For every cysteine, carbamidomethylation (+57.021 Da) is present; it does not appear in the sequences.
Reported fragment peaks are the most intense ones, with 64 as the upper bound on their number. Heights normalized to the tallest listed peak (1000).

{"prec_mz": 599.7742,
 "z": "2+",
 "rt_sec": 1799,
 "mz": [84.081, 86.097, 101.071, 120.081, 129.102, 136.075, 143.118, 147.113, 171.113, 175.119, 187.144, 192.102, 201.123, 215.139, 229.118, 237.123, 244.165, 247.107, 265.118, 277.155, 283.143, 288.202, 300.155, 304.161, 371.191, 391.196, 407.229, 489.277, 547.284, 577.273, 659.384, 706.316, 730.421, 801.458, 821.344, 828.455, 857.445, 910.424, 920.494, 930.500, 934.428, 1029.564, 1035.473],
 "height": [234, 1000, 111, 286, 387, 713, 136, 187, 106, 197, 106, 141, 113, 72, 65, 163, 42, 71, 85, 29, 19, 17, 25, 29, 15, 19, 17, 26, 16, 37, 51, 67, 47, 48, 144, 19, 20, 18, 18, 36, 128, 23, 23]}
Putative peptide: YTIDECLER - 99%
Modified residues: only the fixed ones
Molecular formula: C50H79N13O19S
Calculated mass: 1197.5336 Da
Precursor error: +0.2 ppm
Matched intensity: 59%
Bonds covered: 7 of 8
Neutral mass: 1197.534 Da
Order not shown by the fragments: C6-L7
What each peak is: {"86.097": "immonium L/I", "136.075": "immonium Y", "175.119": "y1", "187.144": "int(TI-CO)", "201.123": "int(ID-CO)", "215.139": "int(TI)", "229.118": "int(ID)", "237.123": "a2", "247.107": "b2-H2O", "265.118": "b2", "304.161": "y2", "577.273": "y4", "706.316": "y5", "821.344": "y6", "934.428": "y7", "1035.473": "y8"}

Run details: Digestion was done with trypsin. Source instrument: Q Exactive HF.